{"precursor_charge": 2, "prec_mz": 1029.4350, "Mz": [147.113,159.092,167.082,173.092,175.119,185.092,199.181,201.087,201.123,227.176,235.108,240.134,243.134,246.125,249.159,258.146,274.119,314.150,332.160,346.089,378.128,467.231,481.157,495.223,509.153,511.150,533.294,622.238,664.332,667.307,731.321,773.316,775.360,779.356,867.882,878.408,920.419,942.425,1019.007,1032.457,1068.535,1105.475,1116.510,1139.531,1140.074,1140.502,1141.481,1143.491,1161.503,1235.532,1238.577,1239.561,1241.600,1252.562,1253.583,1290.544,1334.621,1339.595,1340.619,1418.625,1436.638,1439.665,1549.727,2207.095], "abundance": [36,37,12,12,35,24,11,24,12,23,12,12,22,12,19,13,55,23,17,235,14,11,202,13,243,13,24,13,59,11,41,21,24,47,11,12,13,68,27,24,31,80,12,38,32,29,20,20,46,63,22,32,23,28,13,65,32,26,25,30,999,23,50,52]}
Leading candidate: C(pyrocam)MAYIPSFYYDMKEEK (leaning, 70%)
Assigned peaks:
y11	1436.638
b4	509.153
b3	346.089
a4	481.157
y8	1105.475
y7	942.425
y9-17	1235.532
y5	664.332
y12	1549.727
y6	779.356
y1	147.113
y11-18	1418.625
y9	1252.562
y10	1339.595
y12^2+	775.360
int PS	185.092
y4	533.294
int PSF-18	314.150
int PSFYYD	773.316
int PSF	332.160
int PSFY	495.223
y2-18	258.146
b5	622.238
int AY	235.108
int PS-18	167.082

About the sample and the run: This one is from Nematostella vectensis. The study compares proteomes, especially toxin abundances, across life stages of the sea anemone Nematostella vectensis. Unfertilized eggs (4 replicates) were re-run separately from other stages to avoid carry-over of abundant adult toxins, and one adult female sample was re-run for comparability with the earlier dataset. The digestion used trypsin. These spectra were measured on Q Exactive. These are deconvoluted peaks, so an ion of higher charge, the precursor included, can appear at its 1+ m/z.